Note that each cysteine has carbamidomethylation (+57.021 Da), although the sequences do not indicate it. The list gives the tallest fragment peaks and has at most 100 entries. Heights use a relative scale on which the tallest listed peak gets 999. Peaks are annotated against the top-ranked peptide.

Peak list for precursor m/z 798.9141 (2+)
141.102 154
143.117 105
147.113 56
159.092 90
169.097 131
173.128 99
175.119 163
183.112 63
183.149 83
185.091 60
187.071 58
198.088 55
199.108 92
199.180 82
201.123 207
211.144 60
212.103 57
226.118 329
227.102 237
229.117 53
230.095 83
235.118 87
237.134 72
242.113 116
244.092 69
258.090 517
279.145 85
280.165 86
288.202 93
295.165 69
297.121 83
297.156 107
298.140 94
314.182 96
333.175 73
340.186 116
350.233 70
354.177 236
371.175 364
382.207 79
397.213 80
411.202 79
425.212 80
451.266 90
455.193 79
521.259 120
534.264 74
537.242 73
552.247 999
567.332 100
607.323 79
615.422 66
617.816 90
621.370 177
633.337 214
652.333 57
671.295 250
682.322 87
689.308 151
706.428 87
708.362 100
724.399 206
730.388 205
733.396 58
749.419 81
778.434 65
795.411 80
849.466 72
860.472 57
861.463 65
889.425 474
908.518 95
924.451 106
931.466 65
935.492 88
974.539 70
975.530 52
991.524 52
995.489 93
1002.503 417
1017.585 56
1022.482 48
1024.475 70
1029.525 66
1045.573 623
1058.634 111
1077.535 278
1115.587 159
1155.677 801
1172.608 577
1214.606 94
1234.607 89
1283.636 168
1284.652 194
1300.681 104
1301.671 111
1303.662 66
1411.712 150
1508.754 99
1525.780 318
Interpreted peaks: a2 = 141.10 | b2 = 169.10 | b3-H2O = 279.15 | y2 = 295.17 | b3 = 297.16 | int. PQQ = 354.18 | int. PCL = 371.18 | b4 = 425.21 | int. LSLH = 451.27 | y3 = 455.19 | y4 = 552.25 | y5 = 689.31 | y7 = 889.43 | b9 = 908.52 | y8 = 1002.50 | a10 = 1017.59 | b10 = 1045.57 | y9 = 1115.59 | y10 = 1172.61 | y11-NH3 = 1283.64 | b12-H2O = 1284.65 | y11 = 1300.68 | y12-NH3 = 1411.71 | y13-NH3 = 1508.75 | y13 = 1525.78
Rank 1: APQQGLLSLHPCLY (very high)
Modified residues: only the fixed ones | Formula: C72H113N19O20S | Precursor error: +0.4 ppm | Intensity explained: 41% | Backbone bonds with an ion: 11 of 13 | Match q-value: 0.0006 | Protein match: Laminin subunit alpha-5 (LAMA5, O15230) | Protein positions: 1134-1147 | Species: Homo sapiens

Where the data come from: Organism of origin: Homo sapiens. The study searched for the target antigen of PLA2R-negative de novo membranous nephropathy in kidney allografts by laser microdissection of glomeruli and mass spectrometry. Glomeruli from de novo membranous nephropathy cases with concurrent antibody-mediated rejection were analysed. Conditions of this sample: material: kidney allograft glomeruli (laser-microdissected, FFPE). Proteins were proteolysed with trypsin. The instrument used was Q Exactive.